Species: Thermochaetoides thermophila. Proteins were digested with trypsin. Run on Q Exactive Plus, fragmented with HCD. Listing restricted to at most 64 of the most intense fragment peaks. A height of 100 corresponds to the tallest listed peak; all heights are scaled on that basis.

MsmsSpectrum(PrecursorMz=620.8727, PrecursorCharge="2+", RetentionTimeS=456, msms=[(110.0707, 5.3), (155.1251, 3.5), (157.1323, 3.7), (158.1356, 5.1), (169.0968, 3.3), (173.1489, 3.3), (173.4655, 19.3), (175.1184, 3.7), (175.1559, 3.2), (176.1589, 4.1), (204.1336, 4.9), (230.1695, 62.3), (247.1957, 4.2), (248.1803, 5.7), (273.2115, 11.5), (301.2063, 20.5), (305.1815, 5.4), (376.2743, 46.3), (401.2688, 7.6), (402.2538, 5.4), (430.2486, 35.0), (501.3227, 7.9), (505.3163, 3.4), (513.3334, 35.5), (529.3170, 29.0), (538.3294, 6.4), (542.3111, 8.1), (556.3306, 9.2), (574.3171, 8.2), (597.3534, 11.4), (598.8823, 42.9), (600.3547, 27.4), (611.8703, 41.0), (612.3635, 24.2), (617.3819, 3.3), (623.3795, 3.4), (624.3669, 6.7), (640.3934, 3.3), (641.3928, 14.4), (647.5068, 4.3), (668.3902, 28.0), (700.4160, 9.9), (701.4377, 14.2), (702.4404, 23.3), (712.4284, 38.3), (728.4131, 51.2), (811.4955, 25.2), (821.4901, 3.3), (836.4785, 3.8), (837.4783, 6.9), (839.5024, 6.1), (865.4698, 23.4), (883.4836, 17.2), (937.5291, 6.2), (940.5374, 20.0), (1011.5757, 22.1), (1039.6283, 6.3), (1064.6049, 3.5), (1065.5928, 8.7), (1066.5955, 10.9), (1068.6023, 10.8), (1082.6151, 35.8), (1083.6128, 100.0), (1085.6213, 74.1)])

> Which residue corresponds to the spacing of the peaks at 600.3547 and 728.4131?
The gap comes to 128.0584. The residue that fits is glutamine (Q), residue mass 128.0586.

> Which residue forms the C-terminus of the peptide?
Lysine (K).

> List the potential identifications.
(tmt)-AEVAQHK(tmt), probability 99%

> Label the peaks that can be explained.
230.1695,tag ion
728.4131,b5
376.2743,y1
611.8703,precursor-18^2
712.4284,y4
513.3334,y2
430.2486,b2
529.3170,b3
600.3547,b4
811.4955,y5
612.3635,precursor-17^2
865.4698,b6
301.2063,b1
940.5374,y6
641.3928,y3
273.2115,a1
700.4160,a5
501.3227,a3
837.4783,a6
624.3669,y3-17
402.2538,a2
110.0707,immonium H
623.3795,y3-18

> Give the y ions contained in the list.
y1, y2, y3, y4, y5 and y6.

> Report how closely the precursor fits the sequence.
m/z (calc) = 620.8743; error = -2.6 ppm.

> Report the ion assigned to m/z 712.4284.
The signal at m/z 712.4284 is annotated y4: the last 4 residues (AQHK), charge 1+.

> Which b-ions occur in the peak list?
b1, b2, b3, b4, b5 and b6.